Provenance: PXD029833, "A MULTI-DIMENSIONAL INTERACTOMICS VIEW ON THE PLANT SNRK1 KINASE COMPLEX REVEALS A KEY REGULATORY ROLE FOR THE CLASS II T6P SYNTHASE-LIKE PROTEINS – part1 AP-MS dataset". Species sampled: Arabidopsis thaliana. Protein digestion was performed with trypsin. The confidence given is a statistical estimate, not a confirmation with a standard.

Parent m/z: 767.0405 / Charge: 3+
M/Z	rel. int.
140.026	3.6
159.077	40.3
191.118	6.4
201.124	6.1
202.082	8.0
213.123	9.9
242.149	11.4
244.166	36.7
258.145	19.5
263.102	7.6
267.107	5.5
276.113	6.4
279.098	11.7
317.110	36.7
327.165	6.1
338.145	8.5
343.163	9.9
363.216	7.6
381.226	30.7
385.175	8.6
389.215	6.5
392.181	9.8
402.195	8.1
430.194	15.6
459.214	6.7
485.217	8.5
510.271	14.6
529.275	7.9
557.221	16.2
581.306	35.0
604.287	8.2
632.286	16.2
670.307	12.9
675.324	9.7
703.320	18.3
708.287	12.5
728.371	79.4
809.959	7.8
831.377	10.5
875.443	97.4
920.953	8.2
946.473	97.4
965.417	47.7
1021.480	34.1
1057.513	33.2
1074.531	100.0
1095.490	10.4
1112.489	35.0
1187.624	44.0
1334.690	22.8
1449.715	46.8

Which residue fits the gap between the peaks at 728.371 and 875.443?
The observed gap, 147.072, agrees with the residue mass of phenylalanine (F), 147.068.

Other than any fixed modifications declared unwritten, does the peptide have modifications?
No modification to report.

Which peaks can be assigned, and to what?
- 159.077: b2
- 191.118: y3²⁺
- 202.082: SN internal
- 242.149: LQ internal
- 244.166: y2
- 258.145: b3
- 263.102: DF internal
- 267.107: EH internal
- 279.098: YD internal
- 317.110: SND internal
- 327.165: b4-H2O
- 338.145: AEH internal
- 343.163: NDL internal
- 363.216: y3-H2O
- 381.226: y3
- 389.215: FLQ internal
- 392.181: DLY internal
- 430.194: SNDL internal
- 459.214: b5
- 485.217: FAEH internal
- 510.271: y4
- 557.221: b6-NH3
- 581.306: y5
- 670.307: b7-NH3
- 728.371: y6
- 875.443: y7
- 920.953: y15²⁺
- 946.473: y8
- 965.417: b9
- 1021.480: y17²⁺
- 1057.513: y9-NH3
- 1074.531: y9
- 1112.489: b10
- 1187.624: y10
- 1334.690: y11
- 1449.715: y12

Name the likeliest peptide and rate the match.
{"TGVSNDLYDFLQAFFAEHPK": 0.99}

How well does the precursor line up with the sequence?
Against the calculated m/z of 767.0392, the error is +1.7 ppm.

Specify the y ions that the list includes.
y2, y3, y4, y5, y6, y7, y8, y9, y10, y11, y12, y15 and y17.

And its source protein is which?
Serine carboxypeptidase-like 49 (SCPL49, P32826), residues 198 to 217; number of other genes with the same peptide: 1.

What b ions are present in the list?
b2, b3, b5, b9 and b10.